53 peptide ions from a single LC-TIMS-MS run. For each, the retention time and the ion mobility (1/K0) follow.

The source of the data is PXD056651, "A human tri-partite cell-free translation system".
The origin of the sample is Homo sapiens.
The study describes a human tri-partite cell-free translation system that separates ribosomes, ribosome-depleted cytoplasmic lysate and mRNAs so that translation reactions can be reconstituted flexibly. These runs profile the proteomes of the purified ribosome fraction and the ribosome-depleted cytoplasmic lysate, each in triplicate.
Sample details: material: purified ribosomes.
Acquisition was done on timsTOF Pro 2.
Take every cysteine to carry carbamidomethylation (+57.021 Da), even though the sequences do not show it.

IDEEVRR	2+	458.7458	10.9	0.787
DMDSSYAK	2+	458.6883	15.8	0.781
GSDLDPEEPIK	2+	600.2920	42.1	0.889
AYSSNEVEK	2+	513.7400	11.9	0.838
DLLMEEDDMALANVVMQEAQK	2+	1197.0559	104.5	1.288
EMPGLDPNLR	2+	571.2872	58.6	0.883
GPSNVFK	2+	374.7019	21.3	0.702
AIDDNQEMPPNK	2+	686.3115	26.2	0.932
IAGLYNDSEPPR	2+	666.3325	43.9	0.959
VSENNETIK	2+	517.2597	12.7	0.813
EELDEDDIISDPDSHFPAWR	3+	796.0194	83.5	0.918
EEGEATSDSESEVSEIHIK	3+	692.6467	44.4	0.923
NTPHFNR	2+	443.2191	11.1	0.791
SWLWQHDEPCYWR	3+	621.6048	76.1	0.820
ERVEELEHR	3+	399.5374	13.2	0.712
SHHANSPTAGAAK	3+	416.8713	6.8	0.770
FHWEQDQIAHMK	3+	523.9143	45.9	0.802
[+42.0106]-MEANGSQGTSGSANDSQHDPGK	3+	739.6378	19.8	0.964
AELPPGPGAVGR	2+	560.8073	42.1	0.872
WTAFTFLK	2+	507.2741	88.0	0.836
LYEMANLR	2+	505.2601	49.6	0.841
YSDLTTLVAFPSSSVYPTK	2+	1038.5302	95.7	1.197
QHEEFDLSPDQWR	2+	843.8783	63.4	1.058
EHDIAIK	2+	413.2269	15.7	0.762
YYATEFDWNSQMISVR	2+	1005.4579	88.3	1.150
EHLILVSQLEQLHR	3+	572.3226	70.1	0.841
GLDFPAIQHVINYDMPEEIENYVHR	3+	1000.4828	103.9	1.151
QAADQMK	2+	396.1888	6.0	0.742
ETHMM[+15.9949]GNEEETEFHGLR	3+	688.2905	34.1	0.921
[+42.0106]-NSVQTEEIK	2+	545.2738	12.2	0.870
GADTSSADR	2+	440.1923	4.7	0.748
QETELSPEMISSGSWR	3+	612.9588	74.2	0.879
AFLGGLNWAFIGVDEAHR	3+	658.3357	103.9	0.913
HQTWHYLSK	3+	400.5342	20.8	0.724
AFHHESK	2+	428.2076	0.5	0.760
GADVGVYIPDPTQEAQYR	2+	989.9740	75.3	1.119
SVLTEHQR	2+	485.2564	11.2	0.831
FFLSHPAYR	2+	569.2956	46.9	0.911
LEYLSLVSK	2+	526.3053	70.5	0.860
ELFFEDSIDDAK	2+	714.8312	77.8	0.997
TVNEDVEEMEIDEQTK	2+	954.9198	53.5	1.119
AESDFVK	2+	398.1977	20.0	0.733
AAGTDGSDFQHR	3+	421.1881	11.8	0.717
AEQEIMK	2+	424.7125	16.1	0.787
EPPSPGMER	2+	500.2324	19.6	0.795
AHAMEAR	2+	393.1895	8.2	0.750
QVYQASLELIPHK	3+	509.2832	64.4	0.804
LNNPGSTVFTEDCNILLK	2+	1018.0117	84.5	1.176
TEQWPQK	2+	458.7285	19.3	0.768
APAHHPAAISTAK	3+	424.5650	9.2	0.784
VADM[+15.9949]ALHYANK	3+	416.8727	22.2	0.759
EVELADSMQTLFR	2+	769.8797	91.0	1.010
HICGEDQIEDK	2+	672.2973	18.3	0.933